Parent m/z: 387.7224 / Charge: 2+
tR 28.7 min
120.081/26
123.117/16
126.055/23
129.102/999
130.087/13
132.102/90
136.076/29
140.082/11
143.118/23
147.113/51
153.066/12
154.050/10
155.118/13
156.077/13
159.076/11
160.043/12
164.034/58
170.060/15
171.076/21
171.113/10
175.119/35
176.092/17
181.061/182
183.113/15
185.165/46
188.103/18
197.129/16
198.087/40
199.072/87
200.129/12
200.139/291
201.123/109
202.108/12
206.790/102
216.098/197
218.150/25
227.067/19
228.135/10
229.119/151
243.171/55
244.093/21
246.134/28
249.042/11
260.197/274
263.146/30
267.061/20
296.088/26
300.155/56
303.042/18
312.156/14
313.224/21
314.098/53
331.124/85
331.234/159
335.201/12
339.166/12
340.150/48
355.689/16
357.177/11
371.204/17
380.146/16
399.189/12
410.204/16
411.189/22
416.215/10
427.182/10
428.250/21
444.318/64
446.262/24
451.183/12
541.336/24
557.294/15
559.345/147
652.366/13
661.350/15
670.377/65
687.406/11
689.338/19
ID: SQDLAKI
Est. probability: 99%
Modified residues: none | Calculated monoisotopic mass: 773.4283 Da | Precursor mass error: +2.5 ppm | Matched intensity: 35% | Bonds covered: 6 of 6 | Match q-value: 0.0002 | Protein's organism: Homo sapiens | Stretches of unproven order: none
Assignments: y1 at 132.10, a2 at 188.10, b2-H2O at 198.09, b2-NH3 at 199.07, b2 at 216.10, y2-NH3 at 243.17, y2 at 260.20, int DLA at 300.16, y3-H2O at 313.22, b3-NH3 at 314.10, b3 at 331.12, y3 at 331.23, y6-H2O++ at 335.20, int QDL at 357.18, b4-NH3 at 427.18, int DLAK at 428.25, y4 at 444.32, y5-H2O at 541.34, y5 at 559.35, y6-NH3 at 670.38, y6 at 687.41

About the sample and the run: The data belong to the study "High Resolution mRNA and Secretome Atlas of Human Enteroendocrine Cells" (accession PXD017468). The sample is from Homo sapiens. Conditioned medium collected 24 h after 10 µM forskolin stimulation; 10 kDa filtrate peptides desalted by C18 and SCX STAGE tips; nano-LC on Poroshell C18 (95 min gradient), Orbitrap HF-X, data-dependent top-15 HCD. Conditions of this sample: material: organoid conditioned medium; treatment: forskolin; dose: 10 µM; time: 24 h secretion after 5 days differentiation; extract: 10 kDa filtrate, endogenous peptides. The proteins were cleaved with trypsin. Fragmentation was carried out by HCD.